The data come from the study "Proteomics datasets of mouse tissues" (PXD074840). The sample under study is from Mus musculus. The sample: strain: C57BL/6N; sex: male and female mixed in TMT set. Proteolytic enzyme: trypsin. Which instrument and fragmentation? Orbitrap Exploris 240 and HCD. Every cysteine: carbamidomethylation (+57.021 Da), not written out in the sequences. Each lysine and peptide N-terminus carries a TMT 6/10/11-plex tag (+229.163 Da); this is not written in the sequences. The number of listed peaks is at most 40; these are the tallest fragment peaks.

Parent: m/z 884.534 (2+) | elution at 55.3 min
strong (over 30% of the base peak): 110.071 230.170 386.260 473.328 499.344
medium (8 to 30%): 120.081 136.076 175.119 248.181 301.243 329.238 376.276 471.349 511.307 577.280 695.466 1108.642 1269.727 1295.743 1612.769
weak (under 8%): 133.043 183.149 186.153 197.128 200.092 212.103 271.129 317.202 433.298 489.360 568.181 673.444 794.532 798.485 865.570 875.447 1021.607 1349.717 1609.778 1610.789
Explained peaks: 376.276: y1, 473.328: y2, 1269.727: y10, 329.238: b1, 386.260: b2, 499.344: b3, 695.466: b5, 794.532: b6, 865.570: b7, 1295.743: b11, 301.243: a1, 471.349: a3, 197.128: int PV, 230.170: cleaved tag
Ranking:
1. VGIPVVAVESDPK	almost certain
Modifications: only the fixed ones
Calculated monoisotopic mass: 1767.0548 Da
Share of listed intensity explained: 58%
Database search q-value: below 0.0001
Source protein: Peroxisomal bifunctional enzyme (Ehhadh, Q9DBM2)
Position in protein: 317-329
Organism: Mus musculus
Observed mass: 1767.053 Da